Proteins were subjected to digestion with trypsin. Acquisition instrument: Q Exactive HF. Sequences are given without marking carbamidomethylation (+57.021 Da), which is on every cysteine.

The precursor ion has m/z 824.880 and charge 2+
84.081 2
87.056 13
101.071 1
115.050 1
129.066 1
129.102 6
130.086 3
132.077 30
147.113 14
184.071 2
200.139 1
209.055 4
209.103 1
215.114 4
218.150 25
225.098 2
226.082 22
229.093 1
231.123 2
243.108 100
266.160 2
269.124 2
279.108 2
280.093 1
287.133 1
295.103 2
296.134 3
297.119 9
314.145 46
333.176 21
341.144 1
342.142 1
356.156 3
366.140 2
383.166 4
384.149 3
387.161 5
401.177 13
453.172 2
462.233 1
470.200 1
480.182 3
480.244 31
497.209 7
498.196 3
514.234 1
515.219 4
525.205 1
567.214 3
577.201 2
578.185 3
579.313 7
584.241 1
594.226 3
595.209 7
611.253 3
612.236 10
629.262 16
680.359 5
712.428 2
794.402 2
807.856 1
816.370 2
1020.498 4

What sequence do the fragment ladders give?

The precursor is at m/z 824.880, its charge is 2+, and its neutral mass is 1647.745 Da.

y series, read from the C-terminus, starting from water plus a proton (19.018):
y1 147.113: +128.095 = K
y2 218.150: +71.037 = A
y3 333.176: +115.026 = D
y4 480.244: +147.068 = F
y5 579.313: +99.069 = V
y6 680.359: +101.046 = T
y7 794.402: +114.043 = N
y9 1020.498: +226.096 = a gap that could be E + P
From the last y ion to the intact peptide (MH+): 628.25 = a gap that this step does not resolve

Here is the b series, read from the N-terminus and starting from a proton (1.007):
b2 243.108: +242.101 = a gap that could be N + Q
b3 314.145: +71.037 = A
b4 401.177: +87.032 = S
b5 515.219: +114.042 = N
b6 629.262: +114.043 = N

Reading, N- to C-terminus: [gap 242.101]ASNN[gap 226.096]NTVFDAK (unresolved stretches are given as masses).

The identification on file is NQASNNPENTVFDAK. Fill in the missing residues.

242.101: NQ, 242.102 by calculation
226.096: PE, 226.095 by calculation
Total: 1647.749 Da calculated, 1647.745 Da from the precursor.

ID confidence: 99%
What each peak is:
- y1, 147.113
- y2, 218.150
- y3, 333.176
- y4, 480.244
- y5, 579.313
- y6, 680.359
- y7, 794.402
- y9, 1020.498
- b2, 243.108
- b3, 314.145
- b4, 401.177
- b5, 515.219
- b6, 629.262
- y1-H2O, 129.102
- y1-NH3, 130.086
- y2-H2O, 200.139
- y4-H2O, 462.233
- b2-H2O, 225.098
- b2-NH3, 226.082
- b3-H2O, 296.134
- b3-NH3, 297.119
- b4-H2O, 383.166
- b4-NH3, 384.149
- b5-H2O, 497.209
- b5-NH3, 498.196
- b6-H2O, 611.253
- b6-NH3, 612.236
- a1, 87.056
- a2, 215.114
- precursor-NH3²⁺, 816.370
- internal NN, 229.093
- internal QAS-H2O, 269.124
- internal QAS, 287.133
- internal NPE, 341.144
- internal ASNN, 387.161
- imm K-NH3, 84.081
- imm Q, 101.071